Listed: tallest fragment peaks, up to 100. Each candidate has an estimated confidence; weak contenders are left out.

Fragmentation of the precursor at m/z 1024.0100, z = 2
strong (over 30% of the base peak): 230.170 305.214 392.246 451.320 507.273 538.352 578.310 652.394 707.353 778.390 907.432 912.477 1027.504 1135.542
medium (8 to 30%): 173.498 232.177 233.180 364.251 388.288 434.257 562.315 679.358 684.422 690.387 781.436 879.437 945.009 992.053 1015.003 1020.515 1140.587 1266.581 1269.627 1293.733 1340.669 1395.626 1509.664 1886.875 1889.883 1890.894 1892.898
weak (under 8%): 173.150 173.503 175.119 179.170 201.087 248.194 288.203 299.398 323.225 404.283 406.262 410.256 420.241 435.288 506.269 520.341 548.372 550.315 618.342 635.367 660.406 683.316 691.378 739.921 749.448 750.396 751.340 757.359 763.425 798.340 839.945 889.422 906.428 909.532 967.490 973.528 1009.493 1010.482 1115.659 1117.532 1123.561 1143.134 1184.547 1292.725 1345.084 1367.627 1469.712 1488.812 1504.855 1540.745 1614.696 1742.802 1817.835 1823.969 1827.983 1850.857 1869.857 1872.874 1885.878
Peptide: [+304.2071]-SDAEAEIDMENSK[+304.2071]
Confidence: firm, 99%
Share of listed intensity explained: 66%
Cleavages seen: 12 of 12
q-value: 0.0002
Organism: Rattus norvegicus
Peaks accounted for: b2 = 507.273, b6 = 907.432, b8 = 1135.542, b4 = 707.353, y1 = 451.320, cleaved tag = 305.214, y3 = 652.394, y5 = 912.477, y2 = 538.352, b5 = 778.390, y6 = 1027.504, b3 = 578.310, b1 = 392.246, y4 = 781.436, b7 = 1020.515, y9 = 1340.669, a4 = 679.358, b9 = 1266.581, y7 = 1140.587, a6 = 879.437, y8 = 1269.627, precursor-H2O^2 = 1015.003, b10 = 1395.626, b11 = 1509.664, a1 = 364.251, y3-NH3 = 635.367, y11 = 1540.745, y10 = 1469.712, b6-H2O = 889.422, AE internal = 201.087, b8-H2O = 1117.532, a3 = 550.315, y4-H2O = 763.425, a10 = 1367.627, a5 = 750.396, y6-NH3 = 1010.482, y7-NH3 = 1123.561, y2-H2O = 520.341, y6-H2O = 1009.493

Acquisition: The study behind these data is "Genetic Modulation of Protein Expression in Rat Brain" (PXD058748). Derived from Rattus norvegicus. The sample: material: whole brain. Peptides were generated by digestion with trypsin. MS/MS on Orbitrap Fusion, fragmentation by HCD.